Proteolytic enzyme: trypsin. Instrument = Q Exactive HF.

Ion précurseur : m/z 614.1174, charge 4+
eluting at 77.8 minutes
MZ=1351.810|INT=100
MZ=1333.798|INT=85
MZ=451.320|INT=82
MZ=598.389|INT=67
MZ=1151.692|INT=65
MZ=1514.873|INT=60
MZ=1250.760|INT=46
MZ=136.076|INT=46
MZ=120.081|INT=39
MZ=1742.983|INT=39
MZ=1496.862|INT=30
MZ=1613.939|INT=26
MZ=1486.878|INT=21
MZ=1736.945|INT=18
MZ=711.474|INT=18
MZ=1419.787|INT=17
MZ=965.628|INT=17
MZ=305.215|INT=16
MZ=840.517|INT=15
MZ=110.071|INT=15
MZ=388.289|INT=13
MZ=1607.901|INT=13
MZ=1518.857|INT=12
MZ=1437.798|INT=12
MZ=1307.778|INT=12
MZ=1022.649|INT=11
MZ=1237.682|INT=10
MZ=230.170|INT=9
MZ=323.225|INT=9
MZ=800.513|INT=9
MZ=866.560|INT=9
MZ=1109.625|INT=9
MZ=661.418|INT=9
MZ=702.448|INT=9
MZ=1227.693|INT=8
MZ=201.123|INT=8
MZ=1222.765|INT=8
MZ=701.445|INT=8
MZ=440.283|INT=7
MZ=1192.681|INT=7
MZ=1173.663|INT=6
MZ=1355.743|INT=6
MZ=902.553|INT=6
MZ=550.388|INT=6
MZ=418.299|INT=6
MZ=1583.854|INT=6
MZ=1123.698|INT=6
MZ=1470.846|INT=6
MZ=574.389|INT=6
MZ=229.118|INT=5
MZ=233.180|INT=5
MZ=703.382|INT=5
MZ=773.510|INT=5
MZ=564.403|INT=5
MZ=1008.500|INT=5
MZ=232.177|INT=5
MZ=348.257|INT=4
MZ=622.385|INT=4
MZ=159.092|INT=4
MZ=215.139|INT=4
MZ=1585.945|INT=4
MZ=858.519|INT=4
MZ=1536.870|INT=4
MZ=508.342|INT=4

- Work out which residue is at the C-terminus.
  Residue: lysine (K).

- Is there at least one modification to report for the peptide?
  Yes, specifically a TMTpro tag on the N-terminus, a TMTpro tag on K2 and a TMTpro tag on K13.

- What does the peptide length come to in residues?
  Length: 13 residues.

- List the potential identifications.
  [+304.2071]-EK[+304.2071]VGEVTYVELFK[+304.2071] (almost certain, 99%)

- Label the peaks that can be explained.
  120.081: immonium F
136.076: immonium Y
201.123: int. VT
229.118: int. EV
305.215: cleaved tag
451.320: y1
598.389: y2
711.474: y3
840.517: y4
866.560: b2
965.628: b3
1022.649: b4
1123.698: a5
1151.692: b5
1222.765: a6
1250.760: b6
1333.798: b7-H2O
1351.810: b7
1486.878: a8
1496.862: b8-H2O
1514.873: b8
1585.945: a9
1613.939: b9
1742.983: b10

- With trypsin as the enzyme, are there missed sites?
  1 missed: after K2.

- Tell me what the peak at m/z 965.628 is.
  The ion b3 accounts for m/z 965.628: the first 3 residues (EKV), charge 1+.

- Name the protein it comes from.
  Myelin expression factor 2 (Myef2, A0A0G2K402), residues 113 to 125; it is shared, with other genes numbering 1.